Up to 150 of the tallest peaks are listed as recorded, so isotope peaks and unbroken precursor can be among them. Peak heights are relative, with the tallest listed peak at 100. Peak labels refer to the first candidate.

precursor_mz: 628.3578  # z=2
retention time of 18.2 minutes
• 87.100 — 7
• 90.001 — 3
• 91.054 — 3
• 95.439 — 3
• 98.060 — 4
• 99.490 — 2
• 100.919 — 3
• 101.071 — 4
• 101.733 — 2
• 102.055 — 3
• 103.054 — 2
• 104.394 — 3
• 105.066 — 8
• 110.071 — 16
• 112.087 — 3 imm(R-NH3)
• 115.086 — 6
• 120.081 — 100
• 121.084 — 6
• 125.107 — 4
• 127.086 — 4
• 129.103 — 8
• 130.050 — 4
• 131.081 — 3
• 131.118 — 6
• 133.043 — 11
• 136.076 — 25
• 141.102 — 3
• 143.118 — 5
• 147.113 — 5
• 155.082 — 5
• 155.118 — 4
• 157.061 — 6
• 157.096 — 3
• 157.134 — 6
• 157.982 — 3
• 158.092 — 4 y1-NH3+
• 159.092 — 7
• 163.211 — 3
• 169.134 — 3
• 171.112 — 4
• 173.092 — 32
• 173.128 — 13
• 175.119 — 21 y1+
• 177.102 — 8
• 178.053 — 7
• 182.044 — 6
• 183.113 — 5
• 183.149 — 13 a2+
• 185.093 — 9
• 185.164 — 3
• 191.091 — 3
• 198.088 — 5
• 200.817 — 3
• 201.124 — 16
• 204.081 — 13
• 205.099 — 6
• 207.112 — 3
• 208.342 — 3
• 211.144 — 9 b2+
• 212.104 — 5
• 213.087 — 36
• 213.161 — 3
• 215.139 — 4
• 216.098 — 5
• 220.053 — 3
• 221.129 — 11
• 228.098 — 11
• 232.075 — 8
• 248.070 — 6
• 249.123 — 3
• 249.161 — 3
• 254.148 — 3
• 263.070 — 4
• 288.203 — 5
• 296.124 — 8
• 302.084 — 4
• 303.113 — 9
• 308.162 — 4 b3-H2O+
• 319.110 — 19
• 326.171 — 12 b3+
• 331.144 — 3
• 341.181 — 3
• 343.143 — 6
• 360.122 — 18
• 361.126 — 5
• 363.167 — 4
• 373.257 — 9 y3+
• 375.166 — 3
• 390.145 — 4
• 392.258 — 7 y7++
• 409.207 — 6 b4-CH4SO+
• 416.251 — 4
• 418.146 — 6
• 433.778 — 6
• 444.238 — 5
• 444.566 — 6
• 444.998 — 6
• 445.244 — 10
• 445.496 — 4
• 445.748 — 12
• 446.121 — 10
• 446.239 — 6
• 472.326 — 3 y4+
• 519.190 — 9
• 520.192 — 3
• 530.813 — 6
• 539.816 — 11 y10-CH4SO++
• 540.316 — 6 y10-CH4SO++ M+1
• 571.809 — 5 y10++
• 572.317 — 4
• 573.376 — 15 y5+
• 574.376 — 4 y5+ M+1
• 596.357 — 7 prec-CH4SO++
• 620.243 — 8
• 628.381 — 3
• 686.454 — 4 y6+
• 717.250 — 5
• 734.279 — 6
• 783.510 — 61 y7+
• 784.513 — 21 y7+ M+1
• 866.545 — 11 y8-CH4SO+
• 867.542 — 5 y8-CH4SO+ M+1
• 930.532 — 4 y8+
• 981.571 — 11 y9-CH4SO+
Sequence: LPDM(+15.99)PITVVVR (0.99)
Modified residues: oxidation on M4; Chemical formula: C56H98N14O16S; Monoisotopic mass: 1254.7006 Da; Error: +0.4 ppm

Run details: The peptides result from digestion with trypsin. Acquired on Q Exactive with HCD.